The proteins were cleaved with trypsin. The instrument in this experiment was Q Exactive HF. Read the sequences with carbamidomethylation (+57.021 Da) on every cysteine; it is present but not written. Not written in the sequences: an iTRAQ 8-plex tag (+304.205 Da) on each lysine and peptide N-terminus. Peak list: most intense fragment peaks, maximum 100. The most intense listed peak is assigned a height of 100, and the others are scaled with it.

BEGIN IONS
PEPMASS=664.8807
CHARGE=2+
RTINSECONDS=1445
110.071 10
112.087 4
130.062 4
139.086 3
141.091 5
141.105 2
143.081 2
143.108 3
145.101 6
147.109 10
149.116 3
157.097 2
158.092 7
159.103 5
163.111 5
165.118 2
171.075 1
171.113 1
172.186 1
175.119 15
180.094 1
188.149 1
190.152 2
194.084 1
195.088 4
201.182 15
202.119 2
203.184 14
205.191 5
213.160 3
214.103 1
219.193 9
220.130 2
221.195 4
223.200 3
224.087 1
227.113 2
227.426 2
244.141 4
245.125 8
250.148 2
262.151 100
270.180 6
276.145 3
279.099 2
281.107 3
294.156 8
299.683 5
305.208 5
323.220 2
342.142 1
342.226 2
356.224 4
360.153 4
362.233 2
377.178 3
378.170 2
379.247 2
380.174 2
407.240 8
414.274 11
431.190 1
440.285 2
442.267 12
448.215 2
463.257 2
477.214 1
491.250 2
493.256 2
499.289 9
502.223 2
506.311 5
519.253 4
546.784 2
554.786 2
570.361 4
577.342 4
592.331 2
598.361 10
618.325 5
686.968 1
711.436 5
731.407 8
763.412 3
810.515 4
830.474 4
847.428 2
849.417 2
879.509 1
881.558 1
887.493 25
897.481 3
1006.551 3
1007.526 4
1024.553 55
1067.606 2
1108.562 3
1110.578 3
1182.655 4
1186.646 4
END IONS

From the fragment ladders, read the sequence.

The precursor ion (m/z 664.8807, charge 2+) has a neutral mass of 1327.747 Da.

y series read C-terminus first; origin at water plus a proton (19.018):
y1 175.119: +156.101 = R
y2 262.151: +87.032 = S
y3 377.178: +115.027 = D
y4 448.215: +71.037 = A
y5 519.253: +71.038 = A
y6 618.325: +99.072 = V
y7 731.407: +113.082 = L/I
y8 830.474: +99.067 = V
y9 887.493: +57.019 = G
The last y ion falls 441.26 short of MH+, which corresponds to H with the terminal +304.21

b series (read from the N-terminus; start 1.007, a proton):
b1 442.267: +441.260 = H with the terminal +304.21
b2 499.289: +57.022 = G
b3 598.361: +99.072 = V
b5 810.515: +212.154 = a gap, perhaps L/I + V
b6 881.558: +71.043 = A
b8 1067.606: +186.048 = a gap, perhaps A + D, or E + G
Final b -> MH+ less water: 243.14 = a gap, perhaps R + S

The spectrum matches HGVIVAADSR, whose calculated mass is 1327.752 Da. Telling L from I takes more than these masses.

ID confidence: 99%
Fragment assignments:
| m/z | ion |
|---|---|
| 110.071 | immonium H |
| 112.087 | immonium R-NH3 |
| 143.081 | int(AA) |
| 157.097 | int(GV) |
| 158.092 | y1-NH3 |
| 171.113 | int(VA) |
| 175.119 | y1 |
| 213.160 | int(VI) |
| 244.141 | y2-H2O |
| 245.125 | y2-NH3 |
| 262.151 | y2 |
| 270.180 | int(GVI) |
| 360.153 | y3-NH3 |
| 377.178 | y3 |
| 414.274 | a1 |
| 431.190 | y4-NH3 |
| 442.267 | b1 |
| 448.215 | y4 |
| 499.289 | b2 |
| 502.223 | y5-NH3 |
| 519.253 | y5 |
| 570.361 | a3 |
| 598.361 | b3 |
| 618.325 | y6 |
| 731.407 | y7 |
| 810.515 | b5 |
| 830.474 | y8 |
| 881.558 | b6 |
| 887.493 | y9 |
| 1067.606 | b8 |